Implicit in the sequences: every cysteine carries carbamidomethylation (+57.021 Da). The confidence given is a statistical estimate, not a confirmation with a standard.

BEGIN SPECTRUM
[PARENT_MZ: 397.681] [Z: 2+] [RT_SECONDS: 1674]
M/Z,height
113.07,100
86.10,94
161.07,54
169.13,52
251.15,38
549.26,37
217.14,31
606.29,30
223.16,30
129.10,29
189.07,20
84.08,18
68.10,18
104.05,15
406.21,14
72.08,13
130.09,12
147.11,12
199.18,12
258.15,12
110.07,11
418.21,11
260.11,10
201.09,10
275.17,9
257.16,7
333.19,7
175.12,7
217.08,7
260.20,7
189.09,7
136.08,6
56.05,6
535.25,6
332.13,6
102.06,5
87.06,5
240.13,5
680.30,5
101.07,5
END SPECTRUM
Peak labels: 147.11: y1; 275.17: y2; 406.21: y3; 535.25: y4; 606.29: y5; 189.07: b2; 260.11: b3; 129.10: y1-H2O; 130.09: y1-NH3; 257.16: y2-H2O; 258.15: y2-NH3; 161.07: a2; 332.13: int. MAE; 84.08: K-NH3 immonium; 101.07: Q immonium; 102.06: E immonium; 104.05: M immonium
Putative peptide: GMAEMQK, 0.99
Chemical formula: C31H55N9O11S2
Calculated monoisotopic mass: 793.3462 Da
Matched intensity: 34%
Cleavages seen: 5 of 6
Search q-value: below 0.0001
Protein's organism: Staphylococcus aureus
Neutral mass: 793.347 Da

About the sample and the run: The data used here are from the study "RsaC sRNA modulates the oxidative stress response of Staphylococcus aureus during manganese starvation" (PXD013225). Taxonomy: Staphylococcus aureus. The sample: material: cytoplasmic proteins; method: label-free nanoLC-MS/MS. Proteolytic enzyme: trypsin.